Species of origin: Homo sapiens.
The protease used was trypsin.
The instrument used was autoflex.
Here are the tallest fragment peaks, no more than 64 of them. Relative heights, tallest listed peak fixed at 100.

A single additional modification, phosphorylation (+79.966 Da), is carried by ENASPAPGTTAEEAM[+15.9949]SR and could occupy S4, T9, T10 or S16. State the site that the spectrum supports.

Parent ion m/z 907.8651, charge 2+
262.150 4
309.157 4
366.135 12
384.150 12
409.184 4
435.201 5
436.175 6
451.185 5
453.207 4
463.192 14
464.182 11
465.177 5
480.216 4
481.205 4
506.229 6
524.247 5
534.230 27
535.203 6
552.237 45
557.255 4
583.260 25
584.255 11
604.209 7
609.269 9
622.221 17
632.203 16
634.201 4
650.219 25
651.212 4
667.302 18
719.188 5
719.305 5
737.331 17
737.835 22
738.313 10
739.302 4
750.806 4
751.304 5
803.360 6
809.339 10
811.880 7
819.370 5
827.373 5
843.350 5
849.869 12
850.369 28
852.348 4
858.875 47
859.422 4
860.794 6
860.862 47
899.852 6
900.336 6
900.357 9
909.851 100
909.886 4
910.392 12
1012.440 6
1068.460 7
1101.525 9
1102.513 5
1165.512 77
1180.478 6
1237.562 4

The modification is on S4: ENAS[+79.9663]PAPGTTAEEAM[+15.9949]SR. ion(s): y11^2 at 583.260, b6 at 650.219 and y11 at 1165.512 | fits: S4 | does not fit: T9. Judged by y11^2 at 583.260, b6 at 650.219 and y11 at 1165.512, the fit is to S4 and not to T10. Compatible with y11^2 at 583.260, b6 at 650.219 and y11 at 1165.512: S4. Not compatible: S16.

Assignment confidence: confident
Ions assigned:
262.150: y2
384.150: b4-H3PO4
409.184: y3
463.192: y4-NH3
480.216: y4
481.205: b5-H3PO4
506.229: y9^2
552.237: b6-H3PO4
557.255: internal PGTTAE
583.260: y11^2
609.269: y5
622.221: a6
632.203: b6-H2O
650.219: b6
667.302: y13^2
737.331: y15-H3PO4^2
737.835: y15-H3PO4^2 M+1
738.313: y6
750.806: y14^2
751.304: y14^2 M+1
809.339: y7
843.350: y16^2
858.875: prec-H3PO4^2
910.392: y8
1068.460: y10
1165.512: y11